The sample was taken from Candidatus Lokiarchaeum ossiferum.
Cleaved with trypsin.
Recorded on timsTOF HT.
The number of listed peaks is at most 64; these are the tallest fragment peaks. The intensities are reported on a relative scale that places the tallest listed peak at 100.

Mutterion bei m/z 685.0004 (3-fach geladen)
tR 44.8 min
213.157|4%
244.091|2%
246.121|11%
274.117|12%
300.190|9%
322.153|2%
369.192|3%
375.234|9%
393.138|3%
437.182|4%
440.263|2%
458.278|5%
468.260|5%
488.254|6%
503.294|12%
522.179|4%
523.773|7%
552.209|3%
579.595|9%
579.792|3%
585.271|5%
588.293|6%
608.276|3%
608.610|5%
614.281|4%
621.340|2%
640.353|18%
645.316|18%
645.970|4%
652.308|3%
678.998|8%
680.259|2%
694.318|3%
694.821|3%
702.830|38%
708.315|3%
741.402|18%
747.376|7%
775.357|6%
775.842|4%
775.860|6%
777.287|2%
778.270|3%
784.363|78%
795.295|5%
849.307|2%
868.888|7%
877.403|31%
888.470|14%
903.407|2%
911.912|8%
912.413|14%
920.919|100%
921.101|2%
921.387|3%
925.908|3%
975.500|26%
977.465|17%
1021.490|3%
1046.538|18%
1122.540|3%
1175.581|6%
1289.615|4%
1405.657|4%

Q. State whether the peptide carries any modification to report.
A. No modification to report.

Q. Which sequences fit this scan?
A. VLSWYDNEASFTHQSIR, probability 0.99

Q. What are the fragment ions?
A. 375.234 y(3) +SIR, 503.294 y(4) +Q, 640.353 y(5) +H, 741.402 y(6) +T, 888.470 y(7) +F, 975.500 y(8) +S, 488.254 y(8)²⁺, 1046.538 y(9) +A, 523.773 y(9)²⁺, 1175.581 y(10) +E, 588.293 y(10)²⁺, 1289.615 y(11) +N, 645.316 y(11)²⁺, 702.830 y(12)²⁺ +D, 784.363 y(13)²⁺ +Y, 877.403 y(14)²⁺ +W, 585.271 y(14)³⁺, 920.919 y(15)²⁺ +S, 614.281 y(15)³⁺, 977.465 y(16)²⁺ +L, 213.157 b(2) +VL, 300.190 b(3) +S, 775.842 b(13)²⁺, 694.318 y(12)-NH3²⁺, 775.357 y(13)-H2O²⁺, 868.888 y(14)-NH3²⁺, 911.912 y(15)-H2O²⁺, 912.413 y(15)-NH3²⁺, 468.260 b(4)-H2O, 678.998 precursor-H2O³⁺, 244.091 int(NE), 274.117 int(SW), 393.138 int(YDN), 437.182 int(SWY), 552.209 int(SWYD), 694.821 y(12)-NH3²⁺ M+1, 775.860 y(13)-H2O²⁺ M+1